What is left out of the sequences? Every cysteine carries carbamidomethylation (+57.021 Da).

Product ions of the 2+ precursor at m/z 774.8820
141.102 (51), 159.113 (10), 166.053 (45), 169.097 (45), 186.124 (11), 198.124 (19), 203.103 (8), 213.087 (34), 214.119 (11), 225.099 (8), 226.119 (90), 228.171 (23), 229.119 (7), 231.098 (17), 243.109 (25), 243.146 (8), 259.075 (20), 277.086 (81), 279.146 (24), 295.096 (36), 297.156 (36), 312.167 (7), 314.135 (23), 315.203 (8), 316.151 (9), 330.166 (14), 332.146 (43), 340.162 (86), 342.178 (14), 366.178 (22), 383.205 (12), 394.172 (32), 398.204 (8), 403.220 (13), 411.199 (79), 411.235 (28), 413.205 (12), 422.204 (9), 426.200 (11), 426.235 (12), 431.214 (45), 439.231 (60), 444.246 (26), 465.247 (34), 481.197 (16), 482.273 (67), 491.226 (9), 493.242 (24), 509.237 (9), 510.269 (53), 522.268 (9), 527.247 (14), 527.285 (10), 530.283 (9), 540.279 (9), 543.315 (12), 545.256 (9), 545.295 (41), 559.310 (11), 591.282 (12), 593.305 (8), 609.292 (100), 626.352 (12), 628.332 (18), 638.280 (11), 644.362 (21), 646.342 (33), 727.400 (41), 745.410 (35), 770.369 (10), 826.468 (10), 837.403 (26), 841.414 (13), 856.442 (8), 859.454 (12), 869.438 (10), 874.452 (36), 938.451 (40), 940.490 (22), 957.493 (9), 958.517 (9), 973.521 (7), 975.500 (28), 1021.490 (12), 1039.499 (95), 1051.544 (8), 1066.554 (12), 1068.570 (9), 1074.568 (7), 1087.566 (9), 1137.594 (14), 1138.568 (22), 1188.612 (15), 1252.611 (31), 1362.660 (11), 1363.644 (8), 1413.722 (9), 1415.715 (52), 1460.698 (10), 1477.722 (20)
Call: APQNVTTEVKSVEM(+15.99) - 99%
PTMs: oxidation on M14; Calculated monoisotopic mass: 1547.7501 Da; Error: -0.4 ppm; Intensity explained: 72%; Source protein: Elongation factor 1-alpha (eef-1A.1, P53013); Protein positions: 281-294; Neutral mass: 1547.749 Da; Peptide ends: one end was not made by the enzyme; Stretches of unproven order: S11-V12
Peak labels:
- y1+, 166.053
- y2+, 295.096
- y4+, 481.197
- y5+, 609.292
- y7+, 837.403
- y8+, 938.451
- y9+, 1039.499
- y10+, 1138.568
- y11+, 1252.611
- y13+, 1477.722
- b2+, 169.097
- b3+, 297.156
- b4+, 411.199
- b5+, 510.269
- b8+, 841.414
- b10+, 1068.570
- y2-CH4SO+, 231.098
- y2-H2O+, 277.086
- y3-CH4SO+, 330.166
- y5-CH4SO+, 545.295
- y5-H2O+, 591.282
- y6-CH4SO+, 644.362
- y8-CH4SO+, 874.452
- y9-CH4SO+, 975.500
- y9-H2O+, 1021.490
- y10-CH4SO+, 1074.568
- y11-CH4SO+, 1188.612
- y12-H2O+, 1362.660
- y12-NH3+, 1363.644
- y13-CH4SO+, 1413.722
- y13-NH3+, 1460.698
- b3-H2O+, 279.146
- b5-NH3+, 493.242
- b6-H2O+, 593.305
- b10-NH3+, 1051.544
- b11-H2O+, 1137.594
- a2+, 141.102
- a4+, 383.205
- a5+, 482.273
- int NV-CO, 186.124
- int PQ-CO, 198.124
- int TT, 203.103
- int NV, 214.119
- int PQ, 226.119
- int VK, 228.171
- int EV, 229.119
- int QN, 243.109
- int TTE-H2O, 314.135
- int VKS, 315.203
- int SVE, 316.151
- int TTE, 332.146
- int PQN, 340.162
- int QNV, 342.178
- int VTTE, 431.214
- int PQNV, 439.231
- int EVKS, 444.246
- int PQNVT, 540.279

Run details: The origin of the sample is Caenorhabditis elegans. Conditions of this sample: strain: syp-4::ha(ie29); gfp::cosa-1(meIs8); genotype: HA-tagged SYP-4, GFP-tagged COSA-1; material: meiotic nuclei from germline; time: young adult (48 hours after L1); medium: peptone-enriched nematode growth medium with E. coli OP50; treatment: bait: anti-HA antibody (SYP-4::HA); extract: anti-HA immunoprecipitation, in-gel digestion. The digest was prepared with chymotrypsin.